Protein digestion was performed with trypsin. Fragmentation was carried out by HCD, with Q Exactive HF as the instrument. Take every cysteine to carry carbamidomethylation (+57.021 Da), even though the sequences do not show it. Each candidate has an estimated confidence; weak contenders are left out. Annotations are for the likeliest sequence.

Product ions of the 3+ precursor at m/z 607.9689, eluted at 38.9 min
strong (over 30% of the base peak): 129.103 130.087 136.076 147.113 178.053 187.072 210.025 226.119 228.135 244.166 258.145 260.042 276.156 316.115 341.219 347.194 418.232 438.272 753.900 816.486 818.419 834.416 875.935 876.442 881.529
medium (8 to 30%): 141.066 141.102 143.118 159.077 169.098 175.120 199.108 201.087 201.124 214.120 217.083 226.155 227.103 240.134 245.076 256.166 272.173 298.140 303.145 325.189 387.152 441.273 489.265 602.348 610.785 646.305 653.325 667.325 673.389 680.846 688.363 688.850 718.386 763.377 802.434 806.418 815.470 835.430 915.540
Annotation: y1 147.11 | y2 276.16 | y3 347.19 | y4 418.23 | y5 489.27 | y6 602.35 | y7 673.39 | y8 802.43 | y13 2+ 718.39 | y14 2+ 753.90 | y15 2+ 818.42 | y16 2+ 875.94 | b2 187.07 | b3 316.12 | b4 387.15 | b7 834.42 | b11 2+ 610.79 | b12 2+ 667.33 | y1-H2O 129.10 | y1-NH3 130.09 | y2-H2O 258.15 | a2 159.08 | a7 806.42 | internal AAA 214.12 | internal ALA 256.17 | immonium Y 136.08 | y16 2+ iso1 876.44
Match: ADEAYRKADEALAAAQ[+0.9840]K, very high
Monoisotopic mass: 1820.8905 Da | Precursor error: -3.1 ppm | Share of listed intensity explained: 46% | Bonds covered: 13 of 16 | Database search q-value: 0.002